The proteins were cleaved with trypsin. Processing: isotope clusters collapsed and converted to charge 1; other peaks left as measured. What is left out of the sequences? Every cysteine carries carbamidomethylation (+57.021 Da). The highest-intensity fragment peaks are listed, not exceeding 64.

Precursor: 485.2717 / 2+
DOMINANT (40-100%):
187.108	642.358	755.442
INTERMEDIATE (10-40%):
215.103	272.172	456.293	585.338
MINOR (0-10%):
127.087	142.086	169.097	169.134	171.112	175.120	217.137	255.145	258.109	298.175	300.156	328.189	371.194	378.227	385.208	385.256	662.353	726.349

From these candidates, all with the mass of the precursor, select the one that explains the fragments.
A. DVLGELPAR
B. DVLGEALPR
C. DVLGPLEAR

Answer: B

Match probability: 0.99
Explained peaks: y1 = 175.120, y2 = 272.172, y3 = 385.256, y4 = 456.293, y5 = 585.338, y6 = 642.358, y7 = 755.442, y7^2 = 378.227, b2 = 215.103, b3 = 328.189, b4 = 385.208, y2-NH3 = 255.145, a2 = 187.108, int LG = 171.112, int GEA = 258.109, int LGE = 300.156, int LGEA = 371.194